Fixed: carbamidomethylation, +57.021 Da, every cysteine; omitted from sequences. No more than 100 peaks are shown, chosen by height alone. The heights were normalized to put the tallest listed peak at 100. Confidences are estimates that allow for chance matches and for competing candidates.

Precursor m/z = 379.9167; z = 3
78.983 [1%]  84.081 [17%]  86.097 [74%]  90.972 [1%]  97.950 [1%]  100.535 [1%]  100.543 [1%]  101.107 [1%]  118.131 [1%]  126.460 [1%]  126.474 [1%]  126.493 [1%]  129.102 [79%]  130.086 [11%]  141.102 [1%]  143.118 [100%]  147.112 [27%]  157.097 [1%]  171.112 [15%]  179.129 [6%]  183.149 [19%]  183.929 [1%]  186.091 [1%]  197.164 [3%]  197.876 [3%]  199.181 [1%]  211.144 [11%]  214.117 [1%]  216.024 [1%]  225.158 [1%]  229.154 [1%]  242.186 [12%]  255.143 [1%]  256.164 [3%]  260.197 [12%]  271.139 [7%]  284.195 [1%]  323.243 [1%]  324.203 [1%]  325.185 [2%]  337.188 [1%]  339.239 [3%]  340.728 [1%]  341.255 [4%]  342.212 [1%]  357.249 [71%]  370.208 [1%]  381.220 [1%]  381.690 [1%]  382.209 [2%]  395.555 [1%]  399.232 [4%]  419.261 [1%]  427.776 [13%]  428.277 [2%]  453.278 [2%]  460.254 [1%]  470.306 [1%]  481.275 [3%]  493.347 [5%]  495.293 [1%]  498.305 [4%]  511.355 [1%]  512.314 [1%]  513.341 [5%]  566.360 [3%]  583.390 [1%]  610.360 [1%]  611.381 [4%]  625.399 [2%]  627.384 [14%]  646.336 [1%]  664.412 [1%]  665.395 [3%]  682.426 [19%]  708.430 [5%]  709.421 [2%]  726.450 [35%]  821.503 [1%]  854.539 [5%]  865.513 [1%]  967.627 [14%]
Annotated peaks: Imm-K-NH3 = 84.081, Imm-L/I = 86.097, Imm-K = 101.107, y1-H2O = 129.102, y1-NH3 = 130.086, a2 = 143.118, y1 = 147.112, internal GV = 157.097, b2 = 171.112, y3 2+ = 179.129, internal PL-CO = 183.149, internal PL = 211.144, internal VN = 214.117, y2-H2O = 242.186, y2 = 260.197, internal VNG = 271.139, b3 = 284.195, y3-H2O = 339.239, internal IKV = 341.255, internal KVN = 342.212, y3 = 357.249, internal VNGV = 370.208, internal KVNG = 399.232, y8-NH3 2+ = 419.261, y8 2+ = 427.776, y8 2+ M+1 = 428.277, b5-H2O = 493.347, b5 = 511.355, y5 = 513.341, y6-NH3 = 610.360, b6 = 625.399, y6 = 627.384, b7-H2O = 664.412, b7-NH3 = 665.395, b7 = 682.426, y7-NH3 = 709.421, y7 = 726.450, y8 = 854.539, y9 = 967.627
Best hit: GLIKVNGVPLK - near certain
PTMs: none
Molecular formula: C53H96N14O13
Mass error: +0.1 ppm
Matched intensity: 91%
Bonds covered: 9 of 10
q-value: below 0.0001
Taxon: Sordaria macrospora

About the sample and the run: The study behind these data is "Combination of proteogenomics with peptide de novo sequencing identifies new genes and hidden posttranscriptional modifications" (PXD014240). The sample material stems from Sordaria macrospora. Experimental condition: strain: R19027 (wild type); genotype: wild type; genome: PRJNA391581; material: mycelium; time: 7 days; medium: BMM liquid medium; method: trypsin digestion, pH 8. Cleavage enzyme: trypsin.